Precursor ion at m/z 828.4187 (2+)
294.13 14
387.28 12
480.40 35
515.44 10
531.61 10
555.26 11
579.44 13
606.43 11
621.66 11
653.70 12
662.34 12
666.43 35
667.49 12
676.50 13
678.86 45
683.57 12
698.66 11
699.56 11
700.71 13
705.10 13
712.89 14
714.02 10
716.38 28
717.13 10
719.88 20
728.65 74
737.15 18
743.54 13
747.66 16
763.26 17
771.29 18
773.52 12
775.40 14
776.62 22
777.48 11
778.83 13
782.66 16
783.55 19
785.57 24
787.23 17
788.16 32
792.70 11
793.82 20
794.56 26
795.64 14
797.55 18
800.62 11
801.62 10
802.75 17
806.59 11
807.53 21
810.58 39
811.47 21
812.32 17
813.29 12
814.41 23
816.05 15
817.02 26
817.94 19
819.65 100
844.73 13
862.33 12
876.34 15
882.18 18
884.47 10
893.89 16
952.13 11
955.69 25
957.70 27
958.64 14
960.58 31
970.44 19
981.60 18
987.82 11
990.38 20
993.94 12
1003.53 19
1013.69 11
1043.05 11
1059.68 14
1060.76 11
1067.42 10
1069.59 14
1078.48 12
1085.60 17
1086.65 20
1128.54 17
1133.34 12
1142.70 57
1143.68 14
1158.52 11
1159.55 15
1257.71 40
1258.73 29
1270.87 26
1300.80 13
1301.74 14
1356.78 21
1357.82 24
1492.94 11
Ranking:
* SIVVDGQYQSVDAFK (0.99)
Modifications: none
Formula: C74H114N18O25
Theoretical neutral mass: 1654.8203 Da
Error: +1.6 ppm
Intensity explained: 32%
Backbone bonds with an ion: 10 of 14
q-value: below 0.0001
Taxon: Staphylococcus aureus
Precursor neutral mass: 1654.823 Da
Order not fixed by the main ion series: S1-I2, D12-K15
Matched peaks:
| m/z | ion |
|---|---|
| 480.40 | y4 |
| 579.44 | y5 |
| 666.43 | y6 |
| 667.49 | y6 iso1 |
| 678.86 | y12++ |
| 728.65 | y13++ |
| 794.56 | y7 |
| 795.64 | y7 iso1 |
| 819.65 | prec-H2O++ |
| 957.70 | y8 |
| 958.64 | y8 iso1 |
| 1059.68 | b10-H2O |
| 1060.76 | b10-H2O iso1 |
| 1085.60 | y9 |
| 1142.70 | y10 |
| 1143.68 | y10 iso1 |
| 1257.71 | y11 |
| 1258.73 | y11 iso1 |
| 1356.78 | y12 |

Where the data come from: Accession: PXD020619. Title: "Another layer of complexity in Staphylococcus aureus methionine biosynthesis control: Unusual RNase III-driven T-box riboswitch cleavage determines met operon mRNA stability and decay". The material is from Staphylococcus aureus subsp. aureus str. Newman. Recorded for this sample: strain: Newman; material: cells; medium: chemically defined medium without methionine; treatment: methionine addition after methionine deprivation; dose: 10 mM methionine; time: 60 min after methionine addition; method: Orbitrap Elite, label-free. The sample was digested using trypsin. Fragmentation used: CID. Expect fragment mass errors of up to 0.5 m/z.